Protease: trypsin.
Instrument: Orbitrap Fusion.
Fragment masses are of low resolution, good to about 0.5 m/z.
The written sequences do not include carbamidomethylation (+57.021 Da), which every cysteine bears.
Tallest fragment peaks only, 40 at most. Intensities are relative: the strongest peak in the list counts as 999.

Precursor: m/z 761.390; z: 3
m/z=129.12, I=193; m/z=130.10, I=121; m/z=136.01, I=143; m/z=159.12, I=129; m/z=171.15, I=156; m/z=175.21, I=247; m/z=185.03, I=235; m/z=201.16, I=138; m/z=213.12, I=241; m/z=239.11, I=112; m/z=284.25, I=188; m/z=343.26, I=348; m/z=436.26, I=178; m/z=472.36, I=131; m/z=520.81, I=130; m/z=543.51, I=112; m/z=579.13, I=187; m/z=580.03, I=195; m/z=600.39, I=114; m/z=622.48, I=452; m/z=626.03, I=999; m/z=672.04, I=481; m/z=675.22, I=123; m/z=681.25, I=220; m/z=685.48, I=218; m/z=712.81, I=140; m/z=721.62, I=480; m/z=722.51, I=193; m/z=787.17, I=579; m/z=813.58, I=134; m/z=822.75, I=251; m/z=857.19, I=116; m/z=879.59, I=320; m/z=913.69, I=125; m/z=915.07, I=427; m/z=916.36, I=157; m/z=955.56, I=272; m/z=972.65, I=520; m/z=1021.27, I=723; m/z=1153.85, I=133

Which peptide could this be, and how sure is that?
AGLPDANAMVVGTVDADGRPVTR, probability 0.99

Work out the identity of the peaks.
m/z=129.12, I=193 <b2>; m/z=130.10, I=121 <n/a>; m/z=136.01, I=143 <n/a>; m/z=159.12, I=129 <n/a>; m/z=171.15, I=156 <n/a>; m/z=175.21, I=247 <y1>; m/z=185.03, I=235 <n/a>; m/z=201.16, I=138 <n/a>; m/z=213.12, I=241 <n/a>; m/z=239.11, I=112 <n/a>; m/z=284.25, I=188 <n/a>; m/z=343.26, I=348 <y6^2>; m/z=436.26, I=178 <b5-H2O or y8^2>; m/z=472.36, I=131 <y4>; m/z=520.81, I=130 <n/a>; m/z=543.51, I=112 <y10^2>; m/z=579.13, I=187 <n/a>; m/z=580.03, I=195 <n/a>; m/z=600.39, I=114 <n/a>; m/z=622.48, I=452 <y12^2>; m/z=626.03, I=999 <n/a>; m/z=672.04, I=481 <y13^2>; m/z=675.22, I=123 <n/a>; m/z=681.25, I=220 <y20^3>; m/z=685.48, I=218 <y6>; m/z=712.81, I=140 <n/a>; m/z=721.62, I=480 <y14^2>; m/z=722.51, I=193 <n/a>; m/z=787.17, I=579 <y15^2>; m/z=813.58, I=134 <y16-H2O^2 or a9>; m/z=822.75, I=251 <y16^2>; m/z=857.19, I=116 <n/a>; m/z=879.59, I=320 <y17^2>; m/z=913.69, I=125 <n/a>; m/z=915.07, I=427 <y18^2>; m/z=916.36, I=157 <n/a>; m/z=955.56, I=272 <n/a>; m/z=972.65, I=520 <y19^2>; m/z=1021.27, I=723 <y20^2>; m/z=1153.85, I=133 <n/a>

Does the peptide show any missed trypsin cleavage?
Count: 0.

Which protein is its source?
Pyridoxine/pyridoxamine 5'-phosphate oxidase (pdxH, A0R420), residues 60 to 82.

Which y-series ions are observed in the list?
y1, y4, y6, y10, y12, y13, y14, y15, y16, y17, y18, y19 and y20.